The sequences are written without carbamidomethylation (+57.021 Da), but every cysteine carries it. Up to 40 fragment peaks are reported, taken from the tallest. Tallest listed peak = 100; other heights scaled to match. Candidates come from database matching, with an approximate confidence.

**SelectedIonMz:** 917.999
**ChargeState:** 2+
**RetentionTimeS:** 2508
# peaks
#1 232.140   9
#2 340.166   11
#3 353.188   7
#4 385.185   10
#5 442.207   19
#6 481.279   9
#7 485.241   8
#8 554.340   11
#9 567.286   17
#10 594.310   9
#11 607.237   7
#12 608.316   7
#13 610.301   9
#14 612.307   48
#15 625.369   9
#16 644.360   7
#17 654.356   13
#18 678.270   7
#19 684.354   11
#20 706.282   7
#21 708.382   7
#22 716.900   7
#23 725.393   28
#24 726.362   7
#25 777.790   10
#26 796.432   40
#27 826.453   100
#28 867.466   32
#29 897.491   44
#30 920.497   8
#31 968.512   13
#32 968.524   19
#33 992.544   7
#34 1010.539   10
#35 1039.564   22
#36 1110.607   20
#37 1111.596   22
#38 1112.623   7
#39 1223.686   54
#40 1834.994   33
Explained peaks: 232.14 = y2, 826.45 = y8, 897.49 = y9, 968.52 = y10, 1039.56 = y11, 1110.61 = y12, 1223.69 = y13, 385.19 = b5, 442.21 = b6, 612.31 = b8, 725.39 = b9, 796.43 = b10, 867.47 = b11, 920.50 = b12-H2O, 1834.99 = p
Proposed peptides:
  GGQAAGAVLAAAAPAGQLQGR (confidence 0.90)
Modifications: none
Chemical formula: C77H131N27O25
Calculated mass: 1833.9809 Da
Bonds covered: 9 of 20
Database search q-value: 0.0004
Protein: Uncharacterized protein (CHLRE_03g179901v5, A0A2K3DXQ3)
Location: 440-460
Neutral mass: 1833.983 Da
Order not fixed by the main ion series: G1-A5, A7-V8, P14-Q19, G20-R21

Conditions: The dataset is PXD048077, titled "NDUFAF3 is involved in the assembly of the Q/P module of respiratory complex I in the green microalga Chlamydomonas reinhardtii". The sample was taken from Chlamydomonas reinhardtii. The sample: material: purified mitochondria; extract: immunoprecipitation eluate. Digestion: trypsin. The experiment used Q Exactive as its mass spectrometer.